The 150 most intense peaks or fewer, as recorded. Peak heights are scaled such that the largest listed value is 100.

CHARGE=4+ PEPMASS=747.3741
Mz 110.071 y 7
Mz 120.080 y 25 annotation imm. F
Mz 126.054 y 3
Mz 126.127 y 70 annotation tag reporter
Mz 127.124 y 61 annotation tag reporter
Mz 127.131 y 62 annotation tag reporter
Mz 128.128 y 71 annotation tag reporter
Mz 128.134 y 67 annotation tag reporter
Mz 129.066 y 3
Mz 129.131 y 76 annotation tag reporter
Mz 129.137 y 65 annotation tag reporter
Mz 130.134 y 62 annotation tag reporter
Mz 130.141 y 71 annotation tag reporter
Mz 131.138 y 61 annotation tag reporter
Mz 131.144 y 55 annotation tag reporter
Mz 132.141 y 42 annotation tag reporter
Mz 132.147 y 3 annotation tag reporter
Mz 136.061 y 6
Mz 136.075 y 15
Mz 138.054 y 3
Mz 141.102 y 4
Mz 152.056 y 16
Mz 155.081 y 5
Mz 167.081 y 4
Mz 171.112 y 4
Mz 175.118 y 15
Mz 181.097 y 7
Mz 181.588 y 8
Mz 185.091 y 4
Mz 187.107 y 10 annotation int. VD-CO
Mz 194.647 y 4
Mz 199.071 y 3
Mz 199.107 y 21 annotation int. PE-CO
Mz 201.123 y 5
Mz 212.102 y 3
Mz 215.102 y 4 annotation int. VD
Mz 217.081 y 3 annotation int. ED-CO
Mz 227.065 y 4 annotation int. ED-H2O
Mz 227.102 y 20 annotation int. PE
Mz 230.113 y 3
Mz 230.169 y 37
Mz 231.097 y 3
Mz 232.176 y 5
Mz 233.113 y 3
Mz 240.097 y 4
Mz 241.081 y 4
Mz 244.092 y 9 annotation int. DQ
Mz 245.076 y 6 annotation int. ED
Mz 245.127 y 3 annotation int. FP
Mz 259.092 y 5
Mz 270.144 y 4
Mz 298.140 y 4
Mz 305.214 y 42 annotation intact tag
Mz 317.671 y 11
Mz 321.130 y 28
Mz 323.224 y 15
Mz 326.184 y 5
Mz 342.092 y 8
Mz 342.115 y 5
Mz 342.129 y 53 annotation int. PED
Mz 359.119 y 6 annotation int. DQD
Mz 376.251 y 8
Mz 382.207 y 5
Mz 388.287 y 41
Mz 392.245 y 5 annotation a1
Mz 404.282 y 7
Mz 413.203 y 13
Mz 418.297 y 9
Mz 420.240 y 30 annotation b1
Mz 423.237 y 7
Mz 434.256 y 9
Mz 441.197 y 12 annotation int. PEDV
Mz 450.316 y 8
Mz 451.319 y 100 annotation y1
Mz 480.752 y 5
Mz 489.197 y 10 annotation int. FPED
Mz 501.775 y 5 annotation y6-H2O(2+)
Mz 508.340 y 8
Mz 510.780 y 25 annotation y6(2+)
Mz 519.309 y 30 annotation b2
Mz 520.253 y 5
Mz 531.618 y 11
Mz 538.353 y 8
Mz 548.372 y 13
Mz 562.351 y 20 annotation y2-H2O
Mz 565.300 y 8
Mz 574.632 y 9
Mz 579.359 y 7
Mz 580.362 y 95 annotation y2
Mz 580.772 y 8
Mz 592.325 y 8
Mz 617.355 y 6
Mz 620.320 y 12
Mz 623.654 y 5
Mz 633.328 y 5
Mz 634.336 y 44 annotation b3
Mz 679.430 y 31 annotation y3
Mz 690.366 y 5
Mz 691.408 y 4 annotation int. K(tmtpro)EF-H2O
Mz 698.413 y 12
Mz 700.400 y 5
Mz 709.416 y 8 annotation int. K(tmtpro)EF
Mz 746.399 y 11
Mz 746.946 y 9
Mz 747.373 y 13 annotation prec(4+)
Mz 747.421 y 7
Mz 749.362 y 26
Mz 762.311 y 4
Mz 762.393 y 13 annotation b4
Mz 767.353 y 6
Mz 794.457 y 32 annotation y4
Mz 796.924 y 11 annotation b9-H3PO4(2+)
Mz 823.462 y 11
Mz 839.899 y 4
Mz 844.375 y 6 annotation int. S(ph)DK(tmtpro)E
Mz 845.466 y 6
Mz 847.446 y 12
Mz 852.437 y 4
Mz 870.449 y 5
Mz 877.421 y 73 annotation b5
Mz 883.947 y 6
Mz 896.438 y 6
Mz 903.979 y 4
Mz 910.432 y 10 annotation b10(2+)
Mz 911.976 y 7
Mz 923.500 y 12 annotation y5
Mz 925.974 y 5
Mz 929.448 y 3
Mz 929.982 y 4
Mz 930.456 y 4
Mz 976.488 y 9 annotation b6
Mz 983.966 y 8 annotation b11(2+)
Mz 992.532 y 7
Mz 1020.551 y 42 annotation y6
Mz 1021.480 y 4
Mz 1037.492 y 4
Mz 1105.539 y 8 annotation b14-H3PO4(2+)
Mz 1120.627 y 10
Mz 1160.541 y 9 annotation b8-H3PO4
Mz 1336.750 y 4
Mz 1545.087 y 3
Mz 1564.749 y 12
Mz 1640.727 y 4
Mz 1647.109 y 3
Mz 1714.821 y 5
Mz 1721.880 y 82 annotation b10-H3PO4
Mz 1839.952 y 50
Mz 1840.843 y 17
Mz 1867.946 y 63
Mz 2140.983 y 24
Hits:
1. (tmtpro)-DVDQDVS(ph)DK(tmtpro)EFPEDVEK(tmtpro) (99%)
PTMs: a TMTpro tag on the N-terminus, phosphorylation on S7, a TMTpro tag on K9 and a TMTpro tag on K17; Precursor mass error: -0.2 ppm; Intensity explained: 67%; Cleavages seen: 13 of 16; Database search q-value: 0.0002; Protein match: 17S U2 SnRNP complex component HTATSF1 (Htatsf1, Q8BGC0); Protein's organism: Mus musculus; Neutral mass: 2985.467 Da

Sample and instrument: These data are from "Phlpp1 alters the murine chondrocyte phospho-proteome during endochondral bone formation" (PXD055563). Source organism: Mus musculus. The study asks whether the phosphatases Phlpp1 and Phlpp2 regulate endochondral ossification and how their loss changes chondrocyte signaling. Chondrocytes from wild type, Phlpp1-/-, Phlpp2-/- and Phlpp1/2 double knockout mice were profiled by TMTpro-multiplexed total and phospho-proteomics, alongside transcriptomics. Sample details: material: chondrocytes; extract: phosphopeptide enriched (Fe-NTA); fraction: 08. Proteins were digested with trypsin. Instrument used: Orbitrap Fusion Lumos.